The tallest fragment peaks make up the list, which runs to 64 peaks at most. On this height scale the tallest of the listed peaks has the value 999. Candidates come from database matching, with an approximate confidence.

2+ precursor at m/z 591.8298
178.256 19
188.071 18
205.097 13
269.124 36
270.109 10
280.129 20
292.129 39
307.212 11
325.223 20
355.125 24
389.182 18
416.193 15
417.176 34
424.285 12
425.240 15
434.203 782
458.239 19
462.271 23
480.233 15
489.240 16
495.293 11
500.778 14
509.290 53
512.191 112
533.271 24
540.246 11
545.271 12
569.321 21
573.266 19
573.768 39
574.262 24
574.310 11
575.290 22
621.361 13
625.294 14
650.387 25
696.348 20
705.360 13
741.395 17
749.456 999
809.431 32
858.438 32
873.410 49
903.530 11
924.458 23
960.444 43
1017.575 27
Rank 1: KPVPDLVPGNF 0.99
PTMs: none; Mass error: +0.5 ppm; Explained intensity: 75%; Backbone bonds with an ion: 5 of 10; Neutral mass: 1181.645 Da
Identified fragments: int. PGN (269.124) | y2+ (280.129) | b3-H2O+ (307.212) | b3+ (325.223) | y4-H2O+ (416.193) | y4-NH3+ (417.176) | int. VPDL (425.240) | y4+ (434.203) | b10-NH3++ (500.778) | b10++ (509.290) | y5+ (533.271) | int. PVPDLV (621.361) | b6+ (650.387) | b7+ (749.456) | y8+ (858.438) | b9+ (903.530) | b10+ (1017.575)

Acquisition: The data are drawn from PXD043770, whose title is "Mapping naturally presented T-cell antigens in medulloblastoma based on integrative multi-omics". The sample analysed here came from Homo sapiens. Recorded for this sample: material: brain tumor tissue; clinical group: medulloblastoma; extract: HLA class I immunoprecipitation (W6/32). The samples were not digested with a protease. Acquisition: CID on Orbitrap Fusion Lumos.